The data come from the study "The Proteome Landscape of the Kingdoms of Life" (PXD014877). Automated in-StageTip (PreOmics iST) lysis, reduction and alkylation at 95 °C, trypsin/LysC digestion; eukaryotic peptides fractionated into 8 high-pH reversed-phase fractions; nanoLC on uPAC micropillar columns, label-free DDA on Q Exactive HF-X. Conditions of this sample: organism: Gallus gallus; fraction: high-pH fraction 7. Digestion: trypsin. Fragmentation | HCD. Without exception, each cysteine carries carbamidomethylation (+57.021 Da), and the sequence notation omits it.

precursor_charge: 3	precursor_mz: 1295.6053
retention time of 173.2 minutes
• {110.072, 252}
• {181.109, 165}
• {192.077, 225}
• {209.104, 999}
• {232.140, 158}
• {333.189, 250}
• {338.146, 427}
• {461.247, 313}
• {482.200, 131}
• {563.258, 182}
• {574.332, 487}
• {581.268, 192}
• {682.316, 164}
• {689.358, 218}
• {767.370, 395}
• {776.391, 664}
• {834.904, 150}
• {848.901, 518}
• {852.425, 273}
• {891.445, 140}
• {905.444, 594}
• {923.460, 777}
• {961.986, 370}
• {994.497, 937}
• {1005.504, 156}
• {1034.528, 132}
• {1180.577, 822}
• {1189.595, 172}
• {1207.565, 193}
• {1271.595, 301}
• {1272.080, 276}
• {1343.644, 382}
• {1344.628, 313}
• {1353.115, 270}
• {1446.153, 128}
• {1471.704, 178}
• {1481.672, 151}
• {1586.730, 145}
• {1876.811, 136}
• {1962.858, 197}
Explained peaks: y2 232.14 | y3 333.19 | y4 461.25 | y5 574.33 | y6 689.36 | y7 776.39 | y8 923.46 | y9 994.50 | y10 1180.58 | y11 1343.64 | y12 1471.70 | y13 1586.73 | y17 1962.86 | b2 209.10 | b3 338.15 | b5 482.20 | b6 581.27 | b7 682.32 | b9 852.43 | b12 1189.60 | b16++ 767.37 | b17++ 848.90 | b18++ 905.44 | b19++ 961.99 | b20++ 1005.50 | b24++ 1207.57 | b25++ 1271.60 | b26++ 1353.12 | b27++ 1446.15 | b28++ 1481.67 | b6-H2O 563.26 | b11-H2O 1034.53 | a2 181.11 | imm(H) 110.07
What it could be:
  AHEGSVTGLSLHATGDYLLSSSDDQYWAFSDIQTGR | very high, 99%
PTMs: none
Formula: C169H250N46O60
Calculated monoisotopic mass: 3883.7925 Da
Share of listed intensity explained: 90%
Taxon: Gallus gallus